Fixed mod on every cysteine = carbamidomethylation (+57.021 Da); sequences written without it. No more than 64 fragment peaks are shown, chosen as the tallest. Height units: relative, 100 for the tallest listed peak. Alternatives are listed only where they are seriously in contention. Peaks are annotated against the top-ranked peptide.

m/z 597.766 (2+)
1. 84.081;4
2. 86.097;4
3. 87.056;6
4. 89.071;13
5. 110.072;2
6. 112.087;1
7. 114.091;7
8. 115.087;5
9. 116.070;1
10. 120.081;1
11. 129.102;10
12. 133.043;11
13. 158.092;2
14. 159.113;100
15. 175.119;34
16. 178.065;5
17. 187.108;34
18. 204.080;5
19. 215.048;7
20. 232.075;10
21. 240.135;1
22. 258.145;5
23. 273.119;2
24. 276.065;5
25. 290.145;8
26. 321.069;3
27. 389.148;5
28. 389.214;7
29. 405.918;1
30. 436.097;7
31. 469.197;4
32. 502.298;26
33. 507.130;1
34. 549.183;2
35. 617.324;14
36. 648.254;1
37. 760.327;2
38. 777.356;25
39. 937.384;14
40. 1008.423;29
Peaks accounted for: y1 +R = 175.119 | y2 +N[Deamidated] = 290.145 | y3 +V = 389.214 | y4 +L = 502.298 | y5 +D = 617.324 | y6 +C = 777.356 | y7 +C = 937.384 | y7^2+ = 469.197 | y8 +A = 1008.423 | b2 +SV = 187.108 | b3 +A = 258.145 | y1-NH3 = 158.092 | y2-NH3 = 273.119 | y6-NH3 = 760.327 | b3-H2O = 240.135 | a2 = 159.113 | int AC-CO = 204.080 | int AC = 232.075 | int CD = 276.065 | int CC = 321.069 | int CDL = 389.148 | int CCD = 436.097 | int ACCD = 507.130 | int CCDL = 549.183 | Imm-L/I = 86.097 | Imm-R-NH3 = 112.087 | Imm-C(cam) = 133.043
Candidate peptides:
1. SVACCDLVN[Deamidated]R | very high, 99%
Modifications: deamidation on N9 | Monoisotopic mass: 1193.5169 Da | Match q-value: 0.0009 | From protein: Methanol dehydrogenase (Cytochrome) large subunit apoprotein (SAMN04488557_2193, A0A1I7NHC5) | Residues: 132-141 | Neutral mass: 1193.517 Da | Residues the ladder does not order: S1-V2

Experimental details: The sample under study is from Hyphomicrobium sp. MC8b. The sample: strain: MC8b; material: cells; medium: mineral minimal medium; time: exponential phase; genome: PRJEB40967. Cleavage enzyme: trypsin. Acquisition was done on Q Exactive HF.